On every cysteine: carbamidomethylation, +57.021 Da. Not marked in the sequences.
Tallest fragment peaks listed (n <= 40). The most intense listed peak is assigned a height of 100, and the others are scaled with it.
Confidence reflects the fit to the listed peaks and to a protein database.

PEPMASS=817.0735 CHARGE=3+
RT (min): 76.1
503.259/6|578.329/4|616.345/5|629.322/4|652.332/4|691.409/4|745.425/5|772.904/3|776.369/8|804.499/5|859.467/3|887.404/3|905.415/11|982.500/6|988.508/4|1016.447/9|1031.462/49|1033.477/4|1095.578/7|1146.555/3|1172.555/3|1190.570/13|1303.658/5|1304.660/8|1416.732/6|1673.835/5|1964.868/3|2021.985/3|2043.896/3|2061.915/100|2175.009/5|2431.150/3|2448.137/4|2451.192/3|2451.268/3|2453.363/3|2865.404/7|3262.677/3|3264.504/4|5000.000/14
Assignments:
m/z 503.259: y4
m/z 616.345: y5 +L
m/z 776.369: y6 +C
m/z 905.415: y7 +E
m/z 1033.477: y8 +Q
m/z 1146.555: y9 +I
m/z 859.467: b7
m/z 988.508: b8 +E
m/z 1190.570: b10 +SD
m/z 1303.658: b11 +L
m/z 652.332: b11(2+)
m/z 1416.732: b12 +I
m/z 772.904: b13(2+) +Q
m/z 1673.835: b14 +E
m/z 887.404: y7-H2O
m/z 1016.447: y8-NH3
m/z 1172.555: b10-H2O
m/z 1304.660: b11 iso1
Leading candidate: KLQNFLDESDLIQECLNQNK
Estimated probability: 0.90
Chemical formula: C104H169N29O37S
Calculated monoisotopic mass: 2448.1955 Da
Error: +1.3 ppm

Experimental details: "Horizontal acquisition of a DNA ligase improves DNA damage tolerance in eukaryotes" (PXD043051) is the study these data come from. Organism(s): Adineta vaga. Enzymatic digestion was performed using trypsin. The instrument was timsTOF Pro.